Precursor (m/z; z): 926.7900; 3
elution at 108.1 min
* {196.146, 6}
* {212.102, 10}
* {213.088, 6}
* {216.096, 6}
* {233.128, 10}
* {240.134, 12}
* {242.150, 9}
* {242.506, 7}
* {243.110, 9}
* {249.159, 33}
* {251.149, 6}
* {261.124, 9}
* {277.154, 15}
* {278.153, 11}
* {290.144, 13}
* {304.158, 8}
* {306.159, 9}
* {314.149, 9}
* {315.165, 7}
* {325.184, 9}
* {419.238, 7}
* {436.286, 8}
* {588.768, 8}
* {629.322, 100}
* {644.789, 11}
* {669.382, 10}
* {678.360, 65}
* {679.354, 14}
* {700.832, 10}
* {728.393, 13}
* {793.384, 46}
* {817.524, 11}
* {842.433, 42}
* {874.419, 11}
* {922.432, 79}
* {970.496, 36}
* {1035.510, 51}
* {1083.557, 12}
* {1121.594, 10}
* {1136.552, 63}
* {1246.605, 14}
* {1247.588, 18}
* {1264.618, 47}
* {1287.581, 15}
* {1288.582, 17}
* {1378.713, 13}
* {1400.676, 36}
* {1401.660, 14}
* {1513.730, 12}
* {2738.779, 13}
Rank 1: YLAALHENC[+57.0215]SQLIQTIEDTGTIMR as its M+1 isotope
Estimated confidence: 90%
PTMs: carbamidomethylation on C9
Backbone bonds with an ion: 12 of 23
Protein: Coiled-coil domain-containing protein 22 (CCDC22, O60826)
Neutral mass: 2777.348 Da (M+1 peak)
Residues the ladder does not order: Y1-L2, A3-H6, E7-Q11, T19-T21, M23-R24
Peaks accounted for:
216.096  internal SQ
242.150  internal QL
249.159  a2
251.149  internal LH
277.154  b2
306.159  y2
419.238  y3
669.382  b6
678.360  y6
700.832  b12^2
793.384  y7
922.432  y8
1035.510  y9
1136.552  y10
1246.605  y11-H2O
1247.588  y11-NH3
1264.618  y11
1287.581  b11
1288.582  b11 M+1
1400.676  b12
1513.730  b13

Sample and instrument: Taxon: Homo sapiens. The sample: material: cultured cells; fraction: HILIC fraction 13. Proteolysis was carried out with trypsin. The fragments were produced by HCD.